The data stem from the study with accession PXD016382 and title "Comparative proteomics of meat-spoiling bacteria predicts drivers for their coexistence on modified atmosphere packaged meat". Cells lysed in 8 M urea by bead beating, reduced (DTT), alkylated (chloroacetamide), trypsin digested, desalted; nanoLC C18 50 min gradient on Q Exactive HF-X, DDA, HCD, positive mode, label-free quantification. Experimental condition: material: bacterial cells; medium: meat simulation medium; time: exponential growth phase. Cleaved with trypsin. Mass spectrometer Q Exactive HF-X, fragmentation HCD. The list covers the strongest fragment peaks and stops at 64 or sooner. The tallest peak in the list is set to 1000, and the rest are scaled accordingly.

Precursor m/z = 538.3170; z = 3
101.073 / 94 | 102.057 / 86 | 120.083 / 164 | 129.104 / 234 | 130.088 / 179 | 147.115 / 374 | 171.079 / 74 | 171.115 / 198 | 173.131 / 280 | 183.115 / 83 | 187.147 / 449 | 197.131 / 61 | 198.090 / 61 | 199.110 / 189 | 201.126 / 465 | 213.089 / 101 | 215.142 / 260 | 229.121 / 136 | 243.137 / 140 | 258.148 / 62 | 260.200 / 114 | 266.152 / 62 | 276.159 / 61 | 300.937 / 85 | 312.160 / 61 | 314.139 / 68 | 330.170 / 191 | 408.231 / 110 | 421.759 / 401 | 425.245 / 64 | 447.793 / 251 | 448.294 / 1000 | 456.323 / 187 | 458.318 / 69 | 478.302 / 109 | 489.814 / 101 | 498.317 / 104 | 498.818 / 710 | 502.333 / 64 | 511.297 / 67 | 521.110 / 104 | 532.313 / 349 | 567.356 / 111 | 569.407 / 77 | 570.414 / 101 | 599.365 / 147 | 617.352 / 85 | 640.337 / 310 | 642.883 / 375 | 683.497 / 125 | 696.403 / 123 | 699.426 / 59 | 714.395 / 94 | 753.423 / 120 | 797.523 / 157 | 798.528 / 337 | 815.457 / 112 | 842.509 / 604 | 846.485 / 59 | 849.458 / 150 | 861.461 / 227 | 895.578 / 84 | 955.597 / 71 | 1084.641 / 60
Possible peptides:
1. QSLSLEIPKDLLEK (prob. 0.99)
Elemental formula: C72H125N17O24 | Precursor mass error: +12.9 ppm | Intensity explained: 38% | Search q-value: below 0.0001 | Observed mass: 1611.929 Da
Peak annotations:
101.073 / 94 "a1" | 102.057 / 86 "immonium E" | 120.083 / 164 "unassigned" | 129.104 / 234 "y1-H2O" | 130.088 / 179 "y1-NH3" | 147.115 / 374 "y1" | 171.079 / 74 "unassigned" | 171.115 / 198 "unassigned" | 173.131 / 280 "unassigned" | 183.115 / 83 "unassigned" | 187.147 / 449 "unassigned" | 197.131 / 61 "unassigned" | 198.090 / 61 "b2-H2O" | 199.110 / 189 "unassigned" | 201.126 / 465 "unassigned" | 213.089 / 101 "unassigned" | 215.142 / 260 "unassigned" | 229.121 / 136 "unassigned" | 243.137 / 140 "unassigned" | 258.148 / 62 "y2-H2O" | 260.200 / 114 "unassigned" | 266.152 / 62 "unassigned" | 276.159 / 61 "y2" | 300.937 / 85 "unassigned" | 312.160 / 61 "b3-NH3" | 314.139 / 68 "unassigned" | 330.170 / 191 "int(SLE)" | 408.231 / 110 "unassigned" | 421.759 / 401 "y7 2+" | 425.245 / 64 "unassigned" | 447.793 / 251 "unassigned" | 448.294 / 1000 "unassigned" | 456.323 / 187 "unassigned" | 458.318 / 69 "unassigned" | 478.302 / 109 "y8 2+" | 489.814 / 101 "unassigned" | 498.317 / 104 "unassigned" | 498.818 / 710 "unassigned" | 502.333 / 64 "y4" | 511.297 / 67 "b5-H2O" | 521.110 / 104 "unassigned" | 532.313 / 349 "parent-H2O 3+" | 567.356 / 111 "int(PKDLL)" | 569.407 / 77 "unassigned" | 570.414 / 101 "unassigned" | 599.365 / 147 "y10 2+" | 617.352 / 85 "unassigned" | 640.337 / 310 "b6-H2O" | 642.883 / 375 "y11 2+" | 683.497 / 125 "unassigned" | 696.403 / 123 "int(PKDLLE)" | 699.426 / 59 "y12 2+" | 714.395 / 94 "unassigned" | 753.423 / 120 "b7-H2O" | 797.523 / 157 "unassigned" | 798.528 / 337 "unassigned" | 815.457 / 112 "unassigned" | 842.509 / 604 "y7" | 846.485 / 59 "unassigned" | 849.458 / 150 "unassigned" | 861.461 / 227 "unassigned" | 895.578 / 84 "unassigned" | 955.597 / 71 "y8" | 1084.641 / 60 "y9"